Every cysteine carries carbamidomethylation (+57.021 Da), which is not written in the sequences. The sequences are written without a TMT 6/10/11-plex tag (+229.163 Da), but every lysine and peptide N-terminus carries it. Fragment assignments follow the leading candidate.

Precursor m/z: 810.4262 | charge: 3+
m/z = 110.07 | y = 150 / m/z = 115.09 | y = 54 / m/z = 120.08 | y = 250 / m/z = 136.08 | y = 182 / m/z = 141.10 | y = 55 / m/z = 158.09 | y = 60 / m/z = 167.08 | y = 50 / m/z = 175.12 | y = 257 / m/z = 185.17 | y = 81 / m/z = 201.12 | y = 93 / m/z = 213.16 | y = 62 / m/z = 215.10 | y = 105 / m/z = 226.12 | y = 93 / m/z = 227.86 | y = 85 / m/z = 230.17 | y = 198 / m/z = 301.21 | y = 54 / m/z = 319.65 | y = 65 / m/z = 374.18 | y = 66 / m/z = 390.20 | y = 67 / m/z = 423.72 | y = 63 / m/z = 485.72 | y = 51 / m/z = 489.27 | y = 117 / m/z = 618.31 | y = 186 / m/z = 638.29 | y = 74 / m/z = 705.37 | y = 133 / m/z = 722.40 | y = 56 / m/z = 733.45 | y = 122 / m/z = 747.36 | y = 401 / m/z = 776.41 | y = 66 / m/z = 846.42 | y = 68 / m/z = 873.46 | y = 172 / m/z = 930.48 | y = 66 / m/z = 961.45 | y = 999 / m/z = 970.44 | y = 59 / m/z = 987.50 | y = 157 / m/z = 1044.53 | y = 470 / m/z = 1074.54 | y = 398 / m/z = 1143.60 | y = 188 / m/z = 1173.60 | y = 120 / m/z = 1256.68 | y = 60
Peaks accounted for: y(1)-NH3 at 158.09; y(1) at 175.12; int. LV-CO at 185.17; int. LV at 213.16; int. VD at 215.10; int. GPA at 226.12; intact tag at 230.17; b(1) at 390.20; b(2) at 489.27; b(3) at 618.31; y(7) at 705.37; b(4) at 747.36; y(8) at 776.41; b(5) at 846.42; y(9) at 873.46; y(10) at 930.48; b(6) at 961.45; y(11) at 987.50; y(12) at 1044.53; b(7) at 1074.54; y(13) at 1143.60; b(8) at 1173.60; y(14) at 1256.68
Best hit: CVEEVDLVIVGGGPAGMSAAIR
Probability correct: 0.99
Alternative assignments: none
Modified residues: only the fixed ones
Chemical formula: C101[13C]4H178N27[15N]O33S2
Monoisotopic mass: 2428.2657 Da
Precursor error: -3.7 ppm
Share of listed intensity explained: 75%
Bond coverage: 16 of 21
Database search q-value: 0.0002
Protein's organism: Drosophila melanogaster

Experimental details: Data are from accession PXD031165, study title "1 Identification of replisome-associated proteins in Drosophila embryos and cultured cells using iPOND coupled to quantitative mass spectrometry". Sample: Drosophila melanogaster. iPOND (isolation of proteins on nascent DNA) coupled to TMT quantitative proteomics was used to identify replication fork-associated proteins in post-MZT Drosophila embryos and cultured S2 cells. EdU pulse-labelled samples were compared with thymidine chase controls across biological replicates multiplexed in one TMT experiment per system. The sample: extract: iPOND streptavidin pull-down of EdU-labelled nascent chromatin; multiplexed conditions: EdU pulse and thymidine chase replicates. The protease used was trypsin. Fragmentation used: HCD.